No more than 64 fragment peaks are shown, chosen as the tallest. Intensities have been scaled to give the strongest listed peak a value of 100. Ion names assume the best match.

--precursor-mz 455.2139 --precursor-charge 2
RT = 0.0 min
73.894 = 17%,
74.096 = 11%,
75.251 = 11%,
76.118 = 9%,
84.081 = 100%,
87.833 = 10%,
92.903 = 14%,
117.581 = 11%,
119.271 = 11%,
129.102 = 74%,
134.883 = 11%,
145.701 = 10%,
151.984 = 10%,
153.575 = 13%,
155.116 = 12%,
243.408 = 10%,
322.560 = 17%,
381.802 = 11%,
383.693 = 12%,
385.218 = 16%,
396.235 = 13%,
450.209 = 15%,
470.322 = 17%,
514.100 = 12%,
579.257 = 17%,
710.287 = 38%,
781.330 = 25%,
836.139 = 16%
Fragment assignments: 84.081: immonium K-NH3, 450.209: y4, 579.257: y5, 710.287: y6, 781.330: y7
Suggested sequence: KAMESGMR
Conf.: very strong
Modifications: none; Theoretical neutral mass: 908.4208 Da; Mass error: -8.3 ppm; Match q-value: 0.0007; Observed mass: 908.413 Da

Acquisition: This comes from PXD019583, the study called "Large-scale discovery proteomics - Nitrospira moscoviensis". Species of origin: Nitrospira moscoviensis. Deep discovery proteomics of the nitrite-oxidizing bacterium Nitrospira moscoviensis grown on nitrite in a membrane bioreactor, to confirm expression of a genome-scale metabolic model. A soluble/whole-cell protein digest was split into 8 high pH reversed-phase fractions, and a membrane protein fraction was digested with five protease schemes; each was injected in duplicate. Experimental condition: run type: fraction series; strain: M-1; genome: NZ_CP011801.1; material: cells; medium: NOB mineral salts medium with nitrite; setting: membrane bioreactor, steady state; extract: soluble protein fraction, high pH reversed-phase fractionated; fraction: high pH fraction 2. Digested with trypsin. Run on Q Exactive.